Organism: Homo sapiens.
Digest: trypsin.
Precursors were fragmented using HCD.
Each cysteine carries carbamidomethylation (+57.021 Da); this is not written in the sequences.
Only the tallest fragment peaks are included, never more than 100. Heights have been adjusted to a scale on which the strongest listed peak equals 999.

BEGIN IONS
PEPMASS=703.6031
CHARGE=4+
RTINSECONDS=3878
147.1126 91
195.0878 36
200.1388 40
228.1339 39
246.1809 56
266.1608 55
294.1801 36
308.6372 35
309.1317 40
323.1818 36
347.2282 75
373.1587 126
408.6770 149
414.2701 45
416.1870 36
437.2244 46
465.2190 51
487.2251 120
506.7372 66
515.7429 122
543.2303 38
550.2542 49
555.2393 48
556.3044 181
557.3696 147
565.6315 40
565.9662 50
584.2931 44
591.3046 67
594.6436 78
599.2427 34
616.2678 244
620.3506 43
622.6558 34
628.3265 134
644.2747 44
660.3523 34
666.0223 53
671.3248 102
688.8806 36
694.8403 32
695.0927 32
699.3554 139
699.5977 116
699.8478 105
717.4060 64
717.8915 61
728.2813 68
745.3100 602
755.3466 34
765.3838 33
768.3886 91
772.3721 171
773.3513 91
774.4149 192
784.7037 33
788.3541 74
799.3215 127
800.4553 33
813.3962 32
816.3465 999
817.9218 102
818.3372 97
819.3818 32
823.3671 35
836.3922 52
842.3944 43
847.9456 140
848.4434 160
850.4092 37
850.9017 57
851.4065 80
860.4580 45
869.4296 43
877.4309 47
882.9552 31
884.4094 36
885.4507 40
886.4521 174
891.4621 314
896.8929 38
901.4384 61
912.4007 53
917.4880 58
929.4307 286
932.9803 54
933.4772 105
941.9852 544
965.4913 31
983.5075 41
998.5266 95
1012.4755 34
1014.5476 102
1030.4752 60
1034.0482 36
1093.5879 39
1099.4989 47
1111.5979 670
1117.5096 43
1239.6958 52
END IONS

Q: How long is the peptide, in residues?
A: Length: 26 residues.

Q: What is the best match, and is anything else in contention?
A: [+43.0058]-RSEAEEAITSFNGHKPPGSSEPITVK
Match probability: 99%

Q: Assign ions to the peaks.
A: 816.3465: b(7); 1111.5979: y(11); 745.3100: b(6); 941.9852: y(18)++; 891.4621: y(17)++; 929.4307: b(8); 616.2678: b(5); 774.4149: y(15)++; 556.3044: y(11)++; 848.4434: y(16)++ M+1; 408.6770: b(7)++; 557.3696: y(5); 847.9456: y(16)++; 628.3265: y(18)+++; 799.3215: b(7)-NH3; 373.1587: b(6)++; 515.7429: b(9)++; 487.2251: b(4); 933.4772: y(18)-NH3++; 1014.5476: y(10); 998.5266: y(19)++; 147.1126: y(1); 851.4065: b(15)++ M+1; 594.6436: y(17)+++; 347.2282: y(3); 788.3541: a(7); 728.2813: b(6)-NH3; 506.7372: b(9)-H2O++; 901.4384: a(8); 1030.4752: b(9); 917.4880: y(9); 850.9017: b(15)++; 246.1809: y(2); 266.1608: internal-HK; 932.9803: y(18)-H2O++; 666.0223: y(19)+++; 912.4007: b(8)-NH3; 1239.6958: y(12); 465.2190: b(8)++; 565.9662: y(16)+++ M+1; 550.2542: b(10)-H2O++; 555.2393: internal-PPGSSE; 1099.4989: b(10)-H2O; 437.2244: internal-NGHK; 620.3506: y(12)++; 842.3944: b(15)-NH3++; 1117.5096: b(10); 309.1317: internal-NGH; 565.6315: y(16)+++; 1093.5879: y(11)-H2O; 195.0878: internal-GH; 416.1870: b(3); 323.1818: internal-GHK; 688.8806: y(13)++; 1034.0482: y(20)++; 308.6372: b(5)++; 599.2427: b(5)-NH3; 1012.4755: b(9)-H2O; 784.7037: b(22)+++; 882.9552: y(17)-NH3++

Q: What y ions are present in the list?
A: y1, y2, y3, y5, y9, y10, y11, y12, y13, y15, y16, y17, y18, y19 and y20.

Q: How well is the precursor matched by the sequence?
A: The m/z calculates to 703.6032, so the error is -0.1 ppm.